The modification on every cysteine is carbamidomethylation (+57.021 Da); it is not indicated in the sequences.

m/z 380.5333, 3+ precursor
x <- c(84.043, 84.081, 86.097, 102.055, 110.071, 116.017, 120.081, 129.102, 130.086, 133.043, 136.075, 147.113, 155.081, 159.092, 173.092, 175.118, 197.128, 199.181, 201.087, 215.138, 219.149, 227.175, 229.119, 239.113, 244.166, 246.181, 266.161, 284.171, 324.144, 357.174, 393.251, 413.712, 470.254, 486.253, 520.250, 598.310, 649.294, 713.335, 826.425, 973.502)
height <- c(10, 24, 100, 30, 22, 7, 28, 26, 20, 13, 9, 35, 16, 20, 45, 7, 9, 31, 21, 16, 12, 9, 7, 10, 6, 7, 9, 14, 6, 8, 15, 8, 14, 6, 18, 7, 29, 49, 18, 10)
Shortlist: {"AELLDQWHK": "99%"}
Modified residues: none; Elemental formula: C52H78N14O15; Theoretical neutral mass: 1138.5771 Da; Matched intensity: 70%; From protein: Uncharacterized protein (SMACR_07457, A0A8S8ZH71); Specificity: one end was not made by the enzyme; Order not fixed by the main ion series: A1-E2
Peak annotations: 84.081 is imm. K-NH3 | 86.097 is imm. L/I | 102.055 is imm. E | 110.071 is imm. H | 129.102 is y1-H2O | 130.086 is y1-NH3 | 147.113 is y1 | 159.092 is imm. W | 173.092 is a2 | 199.181 is int LL-CO | 201.087 is b2 | 227.175 is int LL | 229.119 is int LD | 266.161 is y2-H2O | 284.171 is y2 | 324.144 is int WH | 357.174 is y5++ | 413.712 is y6++ | 470.254 is y3 | 598.310 is y4 | 713.335 is y5 | 826.425 is y6

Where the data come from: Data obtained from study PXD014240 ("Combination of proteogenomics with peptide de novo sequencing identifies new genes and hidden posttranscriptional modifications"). The specimen is from Sordaria macrospora. Sample conditions: strain: R19027 (wild type); genotype: wild type; genome: PRJNA391581; material: mycelium; time: 7 days; medium: BMM liquid medium; method: trypsin digestion, pH 8. Enzymatic digestion was performed using trypsin.